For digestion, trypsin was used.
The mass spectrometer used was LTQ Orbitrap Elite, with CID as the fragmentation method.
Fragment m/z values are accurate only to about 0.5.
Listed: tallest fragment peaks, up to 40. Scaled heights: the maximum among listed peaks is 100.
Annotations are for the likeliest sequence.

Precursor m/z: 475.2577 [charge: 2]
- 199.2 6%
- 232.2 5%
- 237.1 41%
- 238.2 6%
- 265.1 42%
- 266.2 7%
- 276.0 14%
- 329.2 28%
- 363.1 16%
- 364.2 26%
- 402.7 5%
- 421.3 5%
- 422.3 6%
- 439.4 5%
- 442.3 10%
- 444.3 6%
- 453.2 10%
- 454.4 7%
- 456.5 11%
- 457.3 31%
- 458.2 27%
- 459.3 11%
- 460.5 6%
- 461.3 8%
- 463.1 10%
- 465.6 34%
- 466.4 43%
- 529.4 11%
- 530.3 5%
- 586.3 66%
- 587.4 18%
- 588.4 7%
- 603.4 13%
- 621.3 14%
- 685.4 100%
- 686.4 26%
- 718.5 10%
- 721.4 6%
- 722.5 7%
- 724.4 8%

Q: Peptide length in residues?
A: A total of 9 residues.

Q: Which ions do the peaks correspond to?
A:
232.2: y2 +GR
329.2: y3 +P
442.3: y4 +I
529.4: y5 +S
586.3: y6 +G
685.4: y7 +V
265.1: b2 +TY
364.2: b3 +V
421.3: b4 +G
621.3: b6 +SI
718.5: b7 +P
237.1: a2
466.4: prec-H2O^2
587.4: y6+i
686.4: y7+i

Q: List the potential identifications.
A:
1) TYVGSIPGR: 99%

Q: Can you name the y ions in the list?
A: y2, y3, y4, y5, y6 and y7.

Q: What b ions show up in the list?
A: b2, b3, b4, b6 and b7.

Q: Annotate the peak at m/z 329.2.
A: Ion y3 is the peak at m/z 329.2: the last 3 residues (PGR), charge 1+.